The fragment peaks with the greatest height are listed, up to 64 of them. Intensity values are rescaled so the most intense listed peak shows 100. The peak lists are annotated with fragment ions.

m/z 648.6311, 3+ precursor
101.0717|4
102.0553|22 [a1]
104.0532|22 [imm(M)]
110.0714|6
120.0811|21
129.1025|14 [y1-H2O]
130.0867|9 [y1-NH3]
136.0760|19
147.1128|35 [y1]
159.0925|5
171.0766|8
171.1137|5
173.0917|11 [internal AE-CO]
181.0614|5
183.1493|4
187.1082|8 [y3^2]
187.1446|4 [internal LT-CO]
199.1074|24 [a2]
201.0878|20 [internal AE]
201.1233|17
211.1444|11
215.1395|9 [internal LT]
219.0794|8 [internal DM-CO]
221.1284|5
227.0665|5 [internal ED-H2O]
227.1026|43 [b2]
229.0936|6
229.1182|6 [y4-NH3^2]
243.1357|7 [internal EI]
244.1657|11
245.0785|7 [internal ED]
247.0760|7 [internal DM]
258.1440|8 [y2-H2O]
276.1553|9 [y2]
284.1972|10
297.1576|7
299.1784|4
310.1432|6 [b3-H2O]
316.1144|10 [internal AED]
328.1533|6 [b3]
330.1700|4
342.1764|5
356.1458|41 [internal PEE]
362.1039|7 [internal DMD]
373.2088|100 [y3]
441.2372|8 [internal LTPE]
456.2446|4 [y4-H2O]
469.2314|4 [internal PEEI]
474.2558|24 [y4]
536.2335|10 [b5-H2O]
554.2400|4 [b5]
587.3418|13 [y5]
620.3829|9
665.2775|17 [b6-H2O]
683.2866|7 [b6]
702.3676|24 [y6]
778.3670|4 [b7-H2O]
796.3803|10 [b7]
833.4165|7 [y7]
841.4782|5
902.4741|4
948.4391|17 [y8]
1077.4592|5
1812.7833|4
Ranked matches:
* EPTPEEIAEDMDLTPEK	0.99
PTMs: none
Molecular formula: C82H130N18O34S
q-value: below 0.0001
Protein match: RNA polymerase sigma factor SigA (sigA, P06224)
Residues: 236-252
Organism: Bacillus subtilis
Order not fixed by the main ion series: E1-P2, P4-E5, A8-E9

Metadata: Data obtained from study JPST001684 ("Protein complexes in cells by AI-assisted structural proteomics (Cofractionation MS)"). The sample analysed here came from Bacillus subtilis subsp. subtilis str. 168. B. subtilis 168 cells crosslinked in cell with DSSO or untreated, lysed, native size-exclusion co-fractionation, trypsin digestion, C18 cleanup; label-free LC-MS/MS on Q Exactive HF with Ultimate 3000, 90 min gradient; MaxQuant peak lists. Sample details: strain: 168. Proteins were subjected to digestion with trypsin.